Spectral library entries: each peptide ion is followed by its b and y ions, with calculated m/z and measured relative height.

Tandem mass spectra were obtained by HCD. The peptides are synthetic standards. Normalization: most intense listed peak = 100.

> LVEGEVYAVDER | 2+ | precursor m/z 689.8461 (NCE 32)
BEGIN PEAKS
175.1190 : 18.99 = y1
213.1598 : 70.02 = b2
304.1616 : 100.00 = y2
342.2024 : 8.00 = b3
376.6823 : 1.00 = y6^2+
399.2238 : 6.00 = b4
419.1885 : 18.99 = y3
426.2165 : 1.00 = y7^2+
518.2569 : 15.00 = y4
528.2664 : 10.00 = b5
589.2940 : 43.99 = y5
627.3348 : 2.00 = b6
752.3574 : 85.99 = y6
851.4258 : 48.00 = y7
980.4683 : 13.00 = y8
1037.4899 : 60.01 = y9
1166.5323 : 93.99 = y10
1265.6008 : 6.00 = y11
END PEAKS

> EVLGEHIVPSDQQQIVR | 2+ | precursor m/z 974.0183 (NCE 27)
BEGIN PEAKS
175.1190 : 2.00 = y1
665.3253 : 7.00 = b6
710.3888 : 5.00 = y12^2+
771.4471 : 4.00 = y6
778.4094 : 10.00 = b7
803.4208 : 2.00 = y14^2+
859.9628 : 4.00 = y15^2+
877.4778 : 16.00 = b8
909.4971 : 2.00 = y16^2+
973.5061 : 23.00 = y8
974.5306 : 100.00 = b9
1070.5588 : 32.01 = y9
1169.6273 : 13.00 = y10
1176.5895 : 2.00 = b11
1282.7114 : 5.00 = y11
1419.7703 : 2.00 = y12
END PEAKS

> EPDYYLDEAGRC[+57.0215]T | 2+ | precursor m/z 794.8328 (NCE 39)
BEGIN PEAKS
120.0655 : 1.70 = y1
227.1026 : 5.08 = b2
280.0962 : 37.28 = y2
342.1296 : 6.78 = b3
436.1973 : 6.78 = y3
493.2188 : 38.99 = y4
505.1929 : 5.08 = b4
564.2559 : 69.48 = y5
693.2985 : 100.00 = y6
808.3254 : 84.77 = y7
921.4095 : 89.84 = y8
1084.4728 : 54.25 = y9
1247.5361 : 16.94 = y10
1362.5631 : 10.17 = y11
END PEAKS

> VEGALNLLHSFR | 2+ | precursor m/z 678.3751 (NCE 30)
BEGIN PEAKS
175.1190 : 18.99 = y1
229.1183 : 46.00 = b2
286.1397 : 83.01 = b3
322.1874 : 13.00 = y2
357.1768 : 32.01 = b4
409.2194 : 54.98 = y3
443.7483 : 9.00 = y7^2+
470.2609 : 7.00 = b5
500.2903 : 22.00 = y8^2+
535.8089 : 16.00 = y9^2+
546.2783 : 85.99 = y4
564.3196 : 91.99 = y10^2+
584.3038 : 8.00 = b6
628.8409 : 54.00 = y11^2+
659.3624 : 74.02 = y5
697.3879 : 14.00 = b7
772.4464 : 39.99 = y6
810.4720 : 5.00 = b8
886.4894 : 100.00 = y7
947.5309 : 12.00 = b9
999.5734 : 64.01 = y8
1034.5629 : 3.00 = b10
1127.6320 : 100.00 = y10
1256.6746 : 12.00 = y11
END PEAKS

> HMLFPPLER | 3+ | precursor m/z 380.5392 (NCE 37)
BEGIN PEAKS
175.1190 : 54.00 = y1
257.6528 : 8.00 = y4^2+
269.1067 : 95.02 = b2
304.1616 : 14.00 = y2
306.1792 : 4.00 = y5^2+
382.1907 : 43.99 = b3
417.2456 : 26.00 = y3
514.2984 : 100.00 = y4
529.2592 : 20.00 = b4
611.3511 : 9.00 = y5
END PEAKS

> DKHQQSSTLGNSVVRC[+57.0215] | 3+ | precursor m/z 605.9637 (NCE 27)
BEGIN PEAKS
179.0485 : 12.00 = y1
244.1292 : 4.00 = b2
310.6629 : 1.00 = y5^2+
319.1562 : 2.00 = b5^2+
335.1496 : 17.00 = y2
362.6723 : 3.00 = b6^2+
367.6843 : 3.00 = y6^2+
381.1881 : 4.00 = b3
396.1951 : 2.00 = y7^2+
406.1883 : 7.00 = b7^2+
434.2180 : 50.00 = y3
452.7371 : 6.00 = y8^2+
456.7121 : 22.00 = b8^2+
503.2609 : 3.00 = y9^2+
509.2467 : 5.00 = b4
513.2542 : 34.01 = b9^2+
533.2864 : 33.01 = y4
541.7649 : 15.00 = b10^2+
598.7864 : 21.00 = b11^2+
620.3185 : 48.00 = y5
637.3052 : 9.00 = b5
642.3024 : 15.00 = b12^2+
691.8366 : 5.00 = b13^2+
718.3516 : 2.00 = y13^2+
724.3373 : 5.00 = b6
734.3614 : 35.01 = y6
741.3708 : 3.00 = b14^2+
786.8810 : 3.00 = y14^2+
791.3829 : 100.00 = y7
811.3693 : 6.00 = b7
819.4213 : 6.00 = b15^2+
904.4669 : 18.01 = y8
912.4170 : 12.00 = b8
1005.5146 : 5.00 = y9
1025.5011 : 6.00 = b9
1082.5225 : 6.00 = b10
1092.5466 : 2.00 = y10
1179.5786 : 2.00 = y11
END PEAKS

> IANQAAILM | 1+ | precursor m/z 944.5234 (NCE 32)
BEGIN PEAKS
185.1284 : 16.00 = b2
263.1424 : 10.00 = y2
299.1714 : 18.99 = b3
427.2299 : 30.00 = b4
498.2671 : 66.02 = b5
569.3042 : 100.00 = b6
682.3882 : 35.01 = b7
795.4723 : 5.00 = b8
END PEAKS

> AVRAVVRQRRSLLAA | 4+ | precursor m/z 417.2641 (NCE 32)
BEGIN PEAKS
161.0921 : 28.17 = y2
171.1128 : 4.23 = b2
327.2139 : 4.23 = b3
376.7481 : 2.82 = b7^2+
398.2510 : 8.45 = b4
423.6018 : 1.41 = y11^3+
427.2654 : 9.86 = b11^3+
447.2809 : 8.45 = y12^3+
457.7802 : 4.23 = y8^2+
464.9601 : 47.88 = b12^3+
474.2922 : 2.82 = y5
497.3195 : 95.75 = b5
499.3146 : 4.23 = y13^3+
502.6548 : 100.00 = b13^3+
518.8279 : 4.23 = b9^2+
526.3339 : 59.13 = b14^3+
532.3374 : 22.53 = y14^3+
630.3933 : 1.41 = y6
670.4177 : 2.82 = y12^2+
696.9366 : 2.82 = b12^2+
END PEAKS

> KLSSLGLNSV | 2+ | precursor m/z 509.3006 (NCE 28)
BEGIN PEAKS
118.0863 : 40.99 = y1
205.1183 : 100.00 = y2
242.1863 : 15.00 = b2
293.6816 : 1.00 = b6^2+
319.1612 : 21.00 = y3
329.2183 : 16.00 = b3
350.2236 : 4.00 = b7^2+
407.2451 : 8.00 = b8^2+
416.2504 : 8.00 = b4
432.2453 : 2.00 = y4
450.7611 : 52.00 = b9^2+
489.2667 : 6.00 = y5
529.3344 : 41.99 = b5
586.3559 : 49.00 = b6
602.3508 : 4.00 = y6
689.3828 : 2.00 = y7
699.4399 : 95.02 = b7
776.4149 : 2.00 = y8
813.4828 : 79.00 = b8
900.5149 : 38.99 = b9
END PEAKS

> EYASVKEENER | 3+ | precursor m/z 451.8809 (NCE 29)
BEGIN PEAKS
175.1190 : 8.00 = y1
293.1132 : 3.00 = b2
304.1616 : 4.00 = y2
402.6960 : 73.00 = y6^2+
418.2045 : 12.00 = y3
452.2302 : 36.01 = y7^2+
495.7462 : 85.01 = y8^2+
531.2647 : 100.00 = y9^2+
547.2471 : 21.00 = y4
612.7964 : 6.00 = y10^2+
676.2897 : 60.99 = y5
804.3846 : 32.01 = y6
903.4531 : 3.00 = y7
END PEAKS